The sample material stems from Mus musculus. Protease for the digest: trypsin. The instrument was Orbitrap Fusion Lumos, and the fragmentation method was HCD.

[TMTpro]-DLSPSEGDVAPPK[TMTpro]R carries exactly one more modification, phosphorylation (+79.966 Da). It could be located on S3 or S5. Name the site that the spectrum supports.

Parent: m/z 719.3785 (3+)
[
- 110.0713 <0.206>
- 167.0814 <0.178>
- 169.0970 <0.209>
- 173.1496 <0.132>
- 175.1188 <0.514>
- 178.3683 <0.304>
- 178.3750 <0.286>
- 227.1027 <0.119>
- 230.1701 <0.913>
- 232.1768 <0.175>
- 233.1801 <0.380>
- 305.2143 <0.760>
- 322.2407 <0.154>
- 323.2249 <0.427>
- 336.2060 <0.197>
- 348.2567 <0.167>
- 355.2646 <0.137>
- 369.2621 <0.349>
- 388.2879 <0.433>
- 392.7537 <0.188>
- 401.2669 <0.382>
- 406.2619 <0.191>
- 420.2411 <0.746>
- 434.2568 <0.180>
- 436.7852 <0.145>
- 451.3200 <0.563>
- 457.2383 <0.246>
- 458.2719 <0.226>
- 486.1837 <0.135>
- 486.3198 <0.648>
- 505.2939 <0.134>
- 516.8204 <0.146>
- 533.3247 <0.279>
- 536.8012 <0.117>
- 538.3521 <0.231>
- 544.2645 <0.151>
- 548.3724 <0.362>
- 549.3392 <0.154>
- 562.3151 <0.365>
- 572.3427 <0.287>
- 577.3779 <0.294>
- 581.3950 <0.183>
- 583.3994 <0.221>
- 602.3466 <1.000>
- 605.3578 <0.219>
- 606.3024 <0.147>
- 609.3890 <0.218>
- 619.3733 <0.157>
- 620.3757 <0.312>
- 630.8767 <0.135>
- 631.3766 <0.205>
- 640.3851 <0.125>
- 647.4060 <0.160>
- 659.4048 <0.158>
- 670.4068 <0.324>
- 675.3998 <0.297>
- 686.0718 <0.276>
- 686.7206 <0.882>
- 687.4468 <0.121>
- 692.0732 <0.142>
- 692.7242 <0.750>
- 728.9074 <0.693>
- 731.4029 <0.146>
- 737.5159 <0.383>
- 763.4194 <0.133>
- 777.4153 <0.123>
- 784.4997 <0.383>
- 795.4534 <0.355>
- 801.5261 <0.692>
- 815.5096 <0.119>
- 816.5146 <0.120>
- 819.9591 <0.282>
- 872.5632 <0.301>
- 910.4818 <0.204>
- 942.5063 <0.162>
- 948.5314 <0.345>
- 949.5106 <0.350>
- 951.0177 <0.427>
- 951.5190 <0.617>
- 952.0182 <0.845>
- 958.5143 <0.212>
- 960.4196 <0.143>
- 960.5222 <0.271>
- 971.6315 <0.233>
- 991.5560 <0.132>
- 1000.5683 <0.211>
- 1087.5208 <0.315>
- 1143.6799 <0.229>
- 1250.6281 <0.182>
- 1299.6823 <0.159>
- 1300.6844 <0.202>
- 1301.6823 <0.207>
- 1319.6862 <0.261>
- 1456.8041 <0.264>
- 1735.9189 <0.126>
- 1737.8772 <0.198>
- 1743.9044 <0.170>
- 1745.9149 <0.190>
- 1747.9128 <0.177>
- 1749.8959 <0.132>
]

The fragment evidence, y11++ at 728.9074 and y11 at 1456.8041, agrees with S3 but not with S5. The site is S3: [TMTpro]-DLS[Phospho]PSEGDVAPPK[TMTpro]R.

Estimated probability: 99%
Fragment ions: {"602.3466": "b3-H3PO4", "686.7206": "prec-H3PO4+++", "305.2143": "tag ion", "420.2411": "b1", "728.9074": "y11++", "801.5261": "y4", "486.3198": "y6++", "175.1188": "y1", "784.4997": "y4-NH3", "401.2669": "y4++", "1087.5208": "b8-H3PO4", "872.5632": "y5", "572.3427": "y8++", "819.9591": "y13-H3PO4++", "533.3247": "b2", "1456.8041": "y11", "971.6315": "y6", "1143.6799": "y8", "392.7537": "y4-NH3++", "436.7852": "y5++", "486.1837": "internal PSEGD", "763.4194": "y12-H3PO4++", "687.4468": "y3-NH3"}